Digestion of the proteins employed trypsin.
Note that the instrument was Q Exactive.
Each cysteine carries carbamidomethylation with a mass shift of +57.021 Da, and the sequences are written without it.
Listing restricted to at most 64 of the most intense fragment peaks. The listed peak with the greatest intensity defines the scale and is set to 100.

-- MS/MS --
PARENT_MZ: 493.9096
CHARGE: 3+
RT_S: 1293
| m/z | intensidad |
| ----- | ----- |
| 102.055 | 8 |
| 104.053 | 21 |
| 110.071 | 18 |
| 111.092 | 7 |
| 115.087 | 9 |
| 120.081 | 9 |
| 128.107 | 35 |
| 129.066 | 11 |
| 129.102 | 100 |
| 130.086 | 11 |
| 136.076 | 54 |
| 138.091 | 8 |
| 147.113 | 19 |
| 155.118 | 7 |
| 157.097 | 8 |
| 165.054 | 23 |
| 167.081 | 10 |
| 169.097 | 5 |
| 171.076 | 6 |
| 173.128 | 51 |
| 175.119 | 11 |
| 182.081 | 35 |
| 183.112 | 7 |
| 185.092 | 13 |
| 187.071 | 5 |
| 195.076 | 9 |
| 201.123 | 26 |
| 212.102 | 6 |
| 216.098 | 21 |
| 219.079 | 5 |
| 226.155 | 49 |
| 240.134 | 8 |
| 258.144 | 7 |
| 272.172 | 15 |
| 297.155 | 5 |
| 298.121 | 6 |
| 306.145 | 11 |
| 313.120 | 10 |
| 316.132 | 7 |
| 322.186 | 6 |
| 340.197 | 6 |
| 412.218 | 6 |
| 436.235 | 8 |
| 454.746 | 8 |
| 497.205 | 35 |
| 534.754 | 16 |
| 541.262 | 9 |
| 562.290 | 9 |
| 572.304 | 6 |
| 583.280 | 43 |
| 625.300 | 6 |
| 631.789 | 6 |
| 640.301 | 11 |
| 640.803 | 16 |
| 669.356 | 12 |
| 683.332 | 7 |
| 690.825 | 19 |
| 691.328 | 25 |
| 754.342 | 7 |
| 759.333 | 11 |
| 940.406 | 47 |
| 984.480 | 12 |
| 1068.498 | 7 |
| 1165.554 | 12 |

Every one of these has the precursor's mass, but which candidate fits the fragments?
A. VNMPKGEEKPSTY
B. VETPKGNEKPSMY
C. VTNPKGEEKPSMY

The answer is VTNPKGEEKPSMY, option C. b and y ions matched to peaks: 2 for A, 6 for B and 14 for C.

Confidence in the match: 0.99
Labelled peaks:
* 102.06 = immonium E
* 104.05 = immonium M
* 136.08 = immonium Y
* 157.10 = internal PS-CO
* 167.08 = internal PS-H2O
* 173.13 = a2
* 182.08 = y1
* 183.11 = b2-H2O
* 185.09 = internal PS
* 187.07 = internal GE
* 201.12 = b2
* 212.10 = internal NP
* 216.10 = internal TN
* 219.08 = internal SM
* 226.16 = internal PK
* 240.13 = internal EK-H2O
* 258.14 = internal EK
* 297.16 = b3-H2O
* 298.12 = internal PSM-H2O
* 313.12 = y2
* 316.13 = internal PSM
* 340.20 = internal NPK
* 412.22 = b4
* 497.21 = y4
* 534.75 = y9^2
* 541.26 = internal PKGEE
* 583.28 = y10^2
* 625.30 = y5
* 631.79 = y11-NH3^2
* 640.30 = y11^2
* 640.80 = y11^2 isotope
* 669.36 = internal PKGEEK
* 690.83 = y12^2
* 691.33 = y12^2 isotope
* 754.34 = y6
* 940.41 = y8
* 1068.50 = y9
* 1165.55 = y10